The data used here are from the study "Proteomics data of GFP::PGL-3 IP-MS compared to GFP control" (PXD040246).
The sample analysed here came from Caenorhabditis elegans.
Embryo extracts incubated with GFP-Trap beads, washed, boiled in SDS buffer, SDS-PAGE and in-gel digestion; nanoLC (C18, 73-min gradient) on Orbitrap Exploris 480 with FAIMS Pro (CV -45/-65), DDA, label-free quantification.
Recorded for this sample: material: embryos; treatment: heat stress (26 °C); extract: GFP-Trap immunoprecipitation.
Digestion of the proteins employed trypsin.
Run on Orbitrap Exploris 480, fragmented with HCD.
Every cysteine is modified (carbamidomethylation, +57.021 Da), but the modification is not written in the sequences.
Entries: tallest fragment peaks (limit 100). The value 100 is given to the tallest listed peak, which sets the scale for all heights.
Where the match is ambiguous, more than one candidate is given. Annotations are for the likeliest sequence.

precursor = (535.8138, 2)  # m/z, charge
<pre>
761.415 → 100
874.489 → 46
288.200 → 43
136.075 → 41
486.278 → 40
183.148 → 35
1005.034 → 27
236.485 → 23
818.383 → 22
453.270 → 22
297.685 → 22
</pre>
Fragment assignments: 761.415 = y7; 874.489 = y8; 288.200 = y2; 486.278 = y9++
Matches:
1. VPITSAVDLR (probable)
PTMs: none | Bonds covered: 4 of 9 | Source protein: Protein CLASP-3 (cls-3, Q03609) | Protein positions: 29-38 | Measured neutral mass: 1069.613 Da | Stretches of unproven order: T4-D8, L9-R10